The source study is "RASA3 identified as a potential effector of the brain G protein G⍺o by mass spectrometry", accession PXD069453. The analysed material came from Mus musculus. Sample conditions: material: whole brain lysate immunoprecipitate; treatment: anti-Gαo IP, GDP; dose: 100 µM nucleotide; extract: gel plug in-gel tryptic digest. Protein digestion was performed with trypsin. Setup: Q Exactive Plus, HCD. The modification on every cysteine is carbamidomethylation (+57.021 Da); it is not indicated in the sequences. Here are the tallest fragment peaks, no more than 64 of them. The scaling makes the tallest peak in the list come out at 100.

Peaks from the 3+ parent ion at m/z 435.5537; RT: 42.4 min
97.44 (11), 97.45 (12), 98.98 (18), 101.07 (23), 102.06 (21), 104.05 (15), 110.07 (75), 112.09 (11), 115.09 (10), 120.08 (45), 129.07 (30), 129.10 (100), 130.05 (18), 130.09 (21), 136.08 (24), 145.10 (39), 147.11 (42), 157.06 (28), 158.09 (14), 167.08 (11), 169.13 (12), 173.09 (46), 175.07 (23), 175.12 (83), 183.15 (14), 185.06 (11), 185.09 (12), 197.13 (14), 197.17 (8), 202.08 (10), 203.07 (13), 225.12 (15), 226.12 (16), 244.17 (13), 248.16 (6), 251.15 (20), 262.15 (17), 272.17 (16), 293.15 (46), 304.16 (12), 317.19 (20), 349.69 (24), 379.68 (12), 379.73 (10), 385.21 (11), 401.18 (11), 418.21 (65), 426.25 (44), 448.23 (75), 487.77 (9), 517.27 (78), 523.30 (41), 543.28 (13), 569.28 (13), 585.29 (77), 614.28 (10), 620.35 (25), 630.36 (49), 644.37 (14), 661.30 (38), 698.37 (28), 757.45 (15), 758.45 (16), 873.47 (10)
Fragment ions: 175.12 [y1 +R], 304.16 [y2 +E], 418.21 [y3 +N], 517.27 [y4 +V], 630.36 [y5 +L], 758.45 [y6 +K], 379.73 [y6^2], 873.47 [y7 +D], 487.77 [y8^2 +T], 203.07 [b2 +N(+0.98)S], 158.09 [y1-17], 401.18 [y3-17], 543.28 [y9-17^2], 185.06 [b2-18], 175.07 [a2], 101.07 [Q immonium], 102.06 [E immonium], 112.09 [R-17 immonium]
Candidate sequences:
1. N(+0.98)SQTDKLVNER - 0.80
2. NSQ(+0.98)TDKLVNER - 0.15
Positional isomers that this scan does not fully resolve.
Protein: Sodium/potassium-transporting ATPase subunit alpha-2 (Atp1a2, Q6PIE5)
Position in protein: 835-845
Precursor neutral mass: 1303.639 Da